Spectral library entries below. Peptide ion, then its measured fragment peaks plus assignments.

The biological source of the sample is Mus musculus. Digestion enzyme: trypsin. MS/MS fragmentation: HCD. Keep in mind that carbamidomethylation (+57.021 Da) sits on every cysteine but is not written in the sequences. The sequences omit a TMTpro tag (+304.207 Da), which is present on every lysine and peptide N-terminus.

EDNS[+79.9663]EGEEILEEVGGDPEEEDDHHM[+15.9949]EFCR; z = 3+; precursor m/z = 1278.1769
110.0714 4 Imm-H
138.0549 100
144.0655 9
167.0338 3
168.0654 43
175.1188 9 y1
178.3871 60
186.0759 25
204.0865 71
215.0548 3
227.1023 3
230.1699 5
243.1336 8
259.0923 7
274.0919 13
290.0868 11
305.2144 5 whole tag
316.1129 4 int(EGE)
335.1498 5 y2
356.1453 5 int(PEE)
366.1394 32
372.1761 5 int(EEI)
434.2573 8 b1
451.3204 5
459.7097 5
482.2180 7 y3
484.7113 3 y7-CH4SO++
485.2114 3 y7-CH4SO++ M+1
516.7106 7 y7++
517.2116 10
524.2314 13
549.2840 12 b2
574.2236 4 y8++
579.7457 3
588.7524 26
600.2155 4 int(PEEED)
611.2600 8 y4
637.7433 5
645.2950 6
663.3265 9 b3
694.2952 8 y5-CH4SO
715.2427 3 int(PEEEDD)
732.3475 9 b4-H3PO4
758.2973 7 y5
831.3568 12 y6-CH4SO
832.8235 7
833.8240 8
841.8286 24 y13-CH4SO++
842.3299 33 y13-CH4SO++ M+1
861.3912 12 b5-H3PO4
864.8245 3 y13-H2O++
865.3254 9
873.8282 17 y13++
874.3295 34 y13++ M+1
895.3566 11 y6
897.3583 6
956.8680 6
961.3644 3
968.4160 9 y7-CH4SO
979.8608 3
988.8684 5
1016.3889 3 b6
1032.4153 8 y7
1038.3970 5
1047.4561 6 b7-H3PO4
1083.4409 4 y8-CH4SO
1093.9142 4 y18-NH3++
1145.4309 8 b7
1149.4369 3
1176.4984 15 b8-H3PO4
1196.1676 4
1199.4689 4
1218.8475 11
1224.4833 3
1224.8516 23
1231.1904 3
1240.1818 17
1246.1853 28
1252.1870 4
1257.5066 5
1262.4696 4 y9
1274.4739 18 b8
1289.5825 13 b9-H3PO4
1387.5593 5 b9
1388.5668 5 b9 M+1
1402.6698 5 b10-H3PO4
1403.6655 6 b10-H3PO4 M+1
1500.6403 4 b10
1501.6545 5 b10 M+1
1531.7089 4 b11-H3PO4
1594.6156 3
1682.6511 5 y13-CH4SO
1683.6484 10 y13-CH4SO M+1
1746.6500 5 y13
1747.6583 9 y13 M+1
1758.7155 4 b12
1788.7000 3
1790.7192 3
1912.7074 4
1989.8999 4
Conf.: high, 99%

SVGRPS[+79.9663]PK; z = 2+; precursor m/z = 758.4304
178.3834 1
178.3901 1
230.1700 2
305.2142 3 whole tag
388.2878 2
392.2463 1 b1
435.7593 2 b6-H3PO4++
451.3198 2 y1
548.3726 18 y2
645.3881 2
662.4155 2
695.4442 7
700.4366 4
700.9285 6
704.4370 7 b4
709.3433 3
709.4415 100 parent-H3PO4++
714.4464 3 y4-H3PO4
718.4470 40
749.4248 4 parent-H2O++
812.4230 1 y4
853.4851 1
870.5107 22 b6-H3PO4
1002.6004 1
1188.7117 1
1239.7186 1
1244.7350 1
1245.7334 1
1256.7395 6
1257.7379 9
1260.7493 7
1262.7562 9
1274.7490 2
1275.7480 2
1278.7594 2
1280.7683 2
1285.7349 3
1287.7406 3
1288.7449 3
1291.7544 3
1354.7163 2
1355.7162 3
1358.7253 2
1360.7329 3
Conf.: high, 98%

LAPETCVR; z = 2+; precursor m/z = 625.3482
110.0712 21
110.6557 4
116.1670 5
116.9479 5
118.8147 5
120.1091 4
121.1022 5
141.0567 5
149.4446 11
149.4492 6
149.4540 11
149.4586 11
149.4633 12
149.4681 30
149.4734 31
149.4780 14
149.4827 14
149.4874 13
149.4969 9
169.1335 7
175.1187 33 y1
176.0886 6
178.3869 100
183.1151 6
189.1688 6
190.9494 6
206.3575 6
208.4407 6
222.2676 7
230.1697 24
238.4518 7
243.7483 7
257.1607 8 y2-NH3
274.1876 9 y2
294.6923 10
297.7461 6
305.2138 26 whole tag
318.2055 8
318.7082 11
372.0204 7
374.2346 6
383.1850 6
388.2870 7
390.3032 9 a1
402.7250 7
407.7400 8
418.2978 23 b1
434.2480 17
451.3194 32
475.2844 9
489.3349 41 b2
493.2932 9
535.2649 24 y4
563.9573 7
576.3359 20
576.3673 24
585.3881 10
599.0333 9
635.4034 14
715.4306 17 b4
730.4056 10
748.4133 23
761.3611 28 y6
816.4776 9 b5
832.3977 32 y7
885.5085 10
889.3775 15
945.4842 9
976.5074 15 b6
1020.5289 19
1071.5315 9
1076.5463 13
1077.5419 16
1088.5520 90
1091.5623 53
1092.5630 80
1093.5680 90
Conf.: high, 99%